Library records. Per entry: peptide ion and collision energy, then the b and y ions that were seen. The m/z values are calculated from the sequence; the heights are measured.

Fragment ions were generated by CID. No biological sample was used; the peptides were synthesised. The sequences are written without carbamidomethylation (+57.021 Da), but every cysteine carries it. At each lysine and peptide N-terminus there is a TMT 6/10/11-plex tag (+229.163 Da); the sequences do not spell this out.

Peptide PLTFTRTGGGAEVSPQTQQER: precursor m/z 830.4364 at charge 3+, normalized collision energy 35
327.223 6 b1+
331.167 3 y5++
432.220 9 y3+
440.307 17 b2+
443.723 11 y7++
473.290 26 b6++
487.239 6 y8++
523.813 9 b7++
541.355 14 b3+
552.324 9 b8++
560.279 11 y4+
580.835 6 b9++
601.294 26 y10++
609.346 9 b10++
636.813 6 y11++
644.864 20 b11++
661.326 23 y5+
665.323 17 y12++
688.423 20 b4+
693.834 11 y13++
709.385 100 b12++
722.345 6 y14++
758.920 66 b13++
772.869 26 y15++
789.385 43 y6+
802.436 80 b14++
850.919 9 y16++
886.438 77 y7+
901.443 26 y17++
914.991 46 b16++
945.572 9 b6+
965.515 23 b17++
973.470 74 y8+
974.977 51 y18++
1025.501 57 y19++
1029.545 43 b18++
1046.620 3 b7+
1072.538 66 y9+
1082.043 26 y20++
1093.574 23 b19++
1103.641 9 b8+
1158.095 94 b20++
1160.662 6 b9+
1201.581 20 y10+
1272.618 9 y11+
1288.721 3 b11+
1329.639 6 y12+
1386.661 6 y13+
1417.764 9 b12+
1443.682 9 y14+
1516.832 11 b13+
1544.730 14 y15+
1603.864 14 b14+

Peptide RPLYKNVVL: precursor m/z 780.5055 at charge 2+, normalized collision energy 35
386.271 16 b1+
558.868 6 b5++
596.408 2 b3+
615.890 34 b6++
665.424 58 b7++
714.958 100 b8++
759.471 8 b4+
801.540 3 y5+
964.603 3 y6+
1174.740 42 y8+
1329.841 1 b7+

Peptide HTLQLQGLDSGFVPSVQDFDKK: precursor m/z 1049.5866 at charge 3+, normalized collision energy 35
355.213 2 b4++
367.229 28 b1+
376.276 13 y1+
411.755 7 b5++
468.277 4 b2+
475.785 7 b6++
498.318 5 y4++
504.295 36 b7++
555.832 5 y5++
581.361 12 b3+
618.351 13 b9++
619.861 2 y6++
661.867 9 b10++
669.395 3 y7++
690.378 10 b11++
709.419 20 b4+
712.911 4 y8++
733.534 28 y2+
761.438 100 y9++
763.912 9 b12++
810.972 21 y10++
813.446 14 b13++
822.503 23 b5+
848.561 8 y3+
861.972 5 b14++
884.506 11 y11++
905.488 3 b15++
913.017 13 y12++
950.562 18 b6+
955.023 2 b16++
956.533 51 y13++
995.629 50 y4+
1007.584 15 b7+
1014.046 16 y14++
1019.052 9 b17++
1070.588 4 y15++
1076.565 3 b18++
1099.099 12 y16++
1110.656 5 y5+
1120.668 14 b8+
1150.100 4 b19++
1163.128 7 y17++
1207.613 2 b20++
1219.670 4 y18++
1235.695 26 b9+
1238.714 9 y6+
1283.699 9 y19++
1322.727 4 b10+
1337.783 3 y7+
1340.242 10 y20++
1379.748 9 b11+
1386.242 15 b21++
1390.765 14 y21++
1424.815 2 y8+
1521.868 90 y9+
1526.816 8 b12+
1620.936 5 y10+
1625.885 37 b13+
1722.938 1 b14+
1825.026 1 y12+
1909.038 1 b16+
1912.058 1 y13+

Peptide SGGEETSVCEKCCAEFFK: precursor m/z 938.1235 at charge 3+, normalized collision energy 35
317.202 9 b1+
374.224 7 b2+
376.276 33 y1+
431.245 6 b3+
523.344 28 y2+
560.288 26 b4+
670.413 60 y3+
689.330 36 b5+
774.409 88 y8++
790.378 19 b6+
799.455 29 y4+
811.908 51 b11++
838.931 23 y9++
870.492 34 y5+
877.410 38 b7+
891.924 25 b12++
918.946 24 y10++
968.480 14 y11++
971.939 29 b13++
976.478 25 b8+
1007.458 34 b14++
1011.996 43 y12++
1030.523 24 y6+
1062.520 69 y13++
1071.979 100 b15++
1127.041 40 y14++
1136.509 14 b9+
1145.513 51 b16++
1190.554 34 y7+
1191.563 27 y15++
1219.047 51 b17++
1220.073 31 y16++
1248.584 45 y17++
1265.552 31 b10+
1547.812 6 y8+
1622.810 3 b11+
1676.854 3 y9+
1836.885 3 y10+